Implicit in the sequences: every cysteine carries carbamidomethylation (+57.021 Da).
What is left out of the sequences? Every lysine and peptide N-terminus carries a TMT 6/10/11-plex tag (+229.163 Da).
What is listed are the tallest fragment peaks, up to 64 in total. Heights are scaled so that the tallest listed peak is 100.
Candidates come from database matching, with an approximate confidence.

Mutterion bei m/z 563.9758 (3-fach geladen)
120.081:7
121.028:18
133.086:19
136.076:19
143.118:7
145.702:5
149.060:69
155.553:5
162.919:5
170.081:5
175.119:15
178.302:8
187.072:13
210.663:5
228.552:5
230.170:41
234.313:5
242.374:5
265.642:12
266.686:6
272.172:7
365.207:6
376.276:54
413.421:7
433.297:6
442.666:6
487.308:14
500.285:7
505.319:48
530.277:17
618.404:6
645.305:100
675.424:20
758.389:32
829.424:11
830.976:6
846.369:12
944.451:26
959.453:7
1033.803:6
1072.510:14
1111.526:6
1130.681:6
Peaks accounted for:
187.072	AD internal
230.170	intact tag
376.276	y1
487.308	y2-H2O
505.319	y2
530.277	b3
618.404	y3
645.305	b4
675.424	y4
758.389	b5
829.424	b6
944.451	b7
1072.510	b9
What it could be: {"ANDDLADAGLEK": "near certain"}
Modifications: only the fixed ones; Molecular formula: C66[13C]8H122N16[15N]2O26; Precursor mass error: +4.1 ppm; Matched intensity: 57%; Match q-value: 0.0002; Measured neutral mass: 1688.906 Da; Stretches of unproven order: A1-D3

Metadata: The biological material was derived from Mus musculus. The sample: material: spinal cord, Triton X-100 insoluble fraction; extract: 0.5% Triton X-100 insoluble fraction. The enzyme used for digestion was trypsin. Spectra were acquired on Orbitrap Fusion Lumos.